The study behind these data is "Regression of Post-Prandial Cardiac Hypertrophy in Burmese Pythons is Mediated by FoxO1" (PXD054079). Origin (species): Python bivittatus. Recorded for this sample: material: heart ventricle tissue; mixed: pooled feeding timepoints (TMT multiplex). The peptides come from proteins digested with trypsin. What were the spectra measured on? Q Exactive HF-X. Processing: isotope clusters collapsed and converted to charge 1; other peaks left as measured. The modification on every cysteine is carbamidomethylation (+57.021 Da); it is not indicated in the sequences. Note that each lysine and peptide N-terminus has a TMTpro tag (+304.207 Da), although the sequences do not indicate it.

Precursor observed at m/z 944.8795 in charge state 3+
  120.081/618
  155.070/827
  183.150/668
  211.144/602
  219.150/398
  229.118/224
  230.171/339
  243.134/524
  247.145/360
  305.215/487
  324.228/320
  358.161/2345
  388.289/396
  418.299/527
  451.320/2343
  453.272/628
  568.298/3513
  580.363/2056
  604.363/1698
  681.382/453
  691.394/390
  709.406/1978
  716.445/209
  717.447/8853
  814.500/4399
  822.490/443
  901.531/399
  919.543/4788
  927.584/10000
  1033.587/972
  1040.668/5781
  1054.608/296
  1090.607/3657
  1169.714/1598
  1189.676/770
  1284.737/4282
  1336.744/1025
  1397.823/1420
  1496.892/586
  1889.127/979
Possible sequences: {"LADLPLLEDLVFVGNPLEEK": "99%"}
Modifications: only the fixed ones; Mass error: -0.5 ppm; Intensity explained: 96%; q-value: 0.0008; Source protein: Dynein light chain 1, axonemal (DNAL1, A0A9F2WM53); Position in protein: 75-94; Observed mass: 2831.617 Da
What each peak is:
927.584	b6
717.447	b4
1040.668	b7
919.543	y5
814.500	b5
1284.737	b9
1090.607	y7
568.298	PLLED internal
358.161	LED internal
451.320	y1
580.363	y2
709.406	y3
604.363	b3
1169.714	b8
1397.823	b10
1336.744	y9
1033.587	y6
1189.676	y8
183.150	LP-CO internal
453.272	PLLE internal
120.081	imm F
211.144	LP internal
1496.892	b11
418.299	b1
243.134	LE internal
305.215	cleaved tag
681.382	PLLEDL internal
822.490	y4
901.531	y5-H2O
219.150	VF-CO internal
691.394	y3-H2O
247.145	VF internal
324.228	LPL internal
229.118	DL internal